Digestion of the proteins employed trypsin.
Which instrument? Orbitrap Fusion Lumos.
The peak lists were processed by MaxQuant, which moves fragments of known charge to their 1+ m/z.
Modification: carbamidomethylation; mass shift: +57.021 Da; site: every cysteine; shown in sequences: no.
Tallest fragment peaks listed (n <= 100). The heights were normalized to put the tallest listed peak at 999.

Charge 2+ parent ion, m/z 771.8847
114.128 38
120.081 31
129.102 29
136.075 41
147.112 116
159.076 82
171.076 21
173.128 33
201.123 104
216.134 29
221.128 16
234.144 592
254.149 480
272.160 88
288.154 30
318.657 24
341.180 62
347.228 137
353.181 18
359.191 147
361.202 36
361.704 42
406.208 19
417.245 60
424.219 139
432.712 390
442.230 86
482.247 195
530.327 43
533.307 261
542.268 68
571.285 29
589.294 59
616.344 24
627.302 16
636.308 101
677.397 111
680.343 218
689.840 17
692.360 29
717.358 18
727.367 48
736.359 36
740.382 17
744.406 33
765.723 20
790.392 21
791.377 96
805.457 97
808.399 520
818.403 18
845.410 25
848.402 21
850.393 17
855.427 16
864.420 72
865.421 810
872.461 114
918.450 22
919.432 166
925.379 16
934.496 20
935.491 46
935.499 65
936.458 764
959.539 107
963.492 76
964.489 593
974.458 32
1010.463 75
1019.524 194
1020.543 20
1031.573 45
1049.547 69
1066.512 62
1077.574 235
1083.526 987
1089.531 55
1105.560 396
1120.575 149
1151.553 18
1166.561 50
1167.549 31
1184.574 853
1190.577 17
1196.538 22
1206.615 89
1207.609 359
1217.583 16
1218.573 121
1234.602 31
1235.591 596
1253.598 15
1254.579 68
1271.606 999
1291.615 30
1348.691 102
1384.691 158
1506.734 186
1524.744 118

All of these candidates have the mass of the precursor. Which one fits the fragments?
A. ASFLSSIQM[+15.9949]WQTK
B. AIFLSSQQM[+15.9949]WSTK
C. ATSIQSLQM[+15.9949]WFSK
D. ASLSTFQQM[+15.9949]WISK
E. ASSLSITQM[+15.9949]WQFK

D
b and y ions matched in the spectrum: 5 for A, 2 for B, 3 for C, 19 for D and 6 for E.

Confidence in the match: near certain
Assigned peaks: 147.112 y1; 234.144 y2; 347.228 y3; 533.307 y4; 680.343 y5; 808.399 y6; 936.458 y7; 1083.526 y8; 542.268 y8 2+; 1184.574 y9; 1271.606 y10; 636.308 y10 2+; 1384.691 y11; 736.359 y12 2+; 159.076 b2; 272.160 b3; 359.191 b4; 1010.463 b9; 1196.538 b10; 129.102 y1-H2O; 216.134 y2-H2O; 616.344 y5-CH4SO; 744.406 y6-CH4SO; 790.392 y6-H2O; 791.377 y6-NH3; 872.461 y7-CH4SO; 918.450 y7-H2O; 919.432 y7-NH3; 1019.524 y8-CH4SO; 1120.575 y9-CH4SO; 1166.561 y9-H2O; 1167.549 y9-NH3; 1207.609 y10-CH4SO; 1253.598 y10-H2O; 1254.579 y10-NH3; 627.302 y10-H2O 2+; 254.149 b3-H2O; 341.180 b4-H2O; 442.230 b5-H2O; 589.294 b6-H2O; 717.358 b7-H2O; 845.410 b8-H2O; 1291.615 b11-H2O; 173.128 int(SL-CO); 201.123 int(SL); 288.154 int(SLS); 120.081 immonium F